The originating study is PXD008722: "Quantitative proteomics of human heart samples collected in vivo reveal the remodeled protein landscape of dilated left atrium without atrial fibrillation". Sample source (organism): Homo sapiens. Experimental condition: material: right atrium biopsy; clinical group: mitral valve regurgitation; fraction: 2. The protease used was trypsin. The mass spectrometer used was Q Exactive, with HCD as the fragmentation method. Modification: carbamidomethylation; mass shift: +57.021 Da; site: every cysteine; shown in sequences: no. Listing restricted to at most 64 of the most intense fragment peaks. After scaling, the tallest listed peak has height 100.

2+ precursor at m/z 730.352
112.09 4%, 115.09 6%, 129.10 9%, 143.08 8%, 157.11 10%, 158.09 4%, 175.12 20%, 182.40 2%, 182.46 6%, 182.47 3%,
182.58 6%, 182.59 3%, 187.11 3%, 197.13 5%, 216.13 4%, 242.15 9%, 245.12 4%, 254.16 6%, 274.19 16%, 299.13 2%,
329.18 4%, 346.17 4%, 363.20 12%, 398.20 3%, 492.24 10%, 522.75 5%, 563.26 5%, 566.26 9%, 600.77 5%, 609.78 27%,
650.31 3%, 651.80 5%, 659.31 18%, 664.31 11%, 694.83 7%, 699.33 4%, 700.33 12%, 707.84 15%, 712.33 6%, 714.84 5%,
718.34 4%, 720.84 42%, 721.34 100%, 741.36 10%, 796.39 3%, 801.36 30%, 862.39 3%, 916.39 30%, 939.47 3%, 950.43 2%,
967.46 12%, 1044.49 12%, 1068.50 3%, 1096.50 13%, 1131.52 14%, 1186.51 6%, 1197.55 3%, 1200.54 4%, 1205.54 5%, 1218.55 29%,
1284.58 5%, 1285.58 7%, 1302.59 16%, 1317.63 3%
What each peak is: 721.34: precursor-H2O^2, 916.39: y7, 801.36: y6, 1218.55: y10, 609.78: y10^2, 175.12: y1, 659.31: y11^2, 274.19: y2, 1131.52: y9, 1044.49: y8, 664.31: y5, 157.11: y1-H2O, 566.26: y9^2, 242.15: b3, 143.08: b2, 694.83: y12^2, 1285.58: b12, 115.09: a2, 1186.51: b11, 563.26: y4, 522.75: y8^2, 600.77: y10-H2O^2, 216.13: internal SK, 112.09: Imm-R-NH3, 158.09: y1-NH3, 329.18: b4, 1200.54: y10-H2O, 796.39: b8, 187.11: internal VS, 650.31: y11-H2O^2, 1317.63: y11, 398.20: b5-H2O
Plausible peptides:
1. AAVSSKDHTCEVR - 0.99
Modifications: only the fixed ones
Elemental formula: C58H98N20O22S
Share of listed intensity explained: 63%
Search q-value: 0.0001
Protein's organism: Homo sapiens
Observed mass: 1458.689 Da
Order not fixed by the main ion series: C10-E11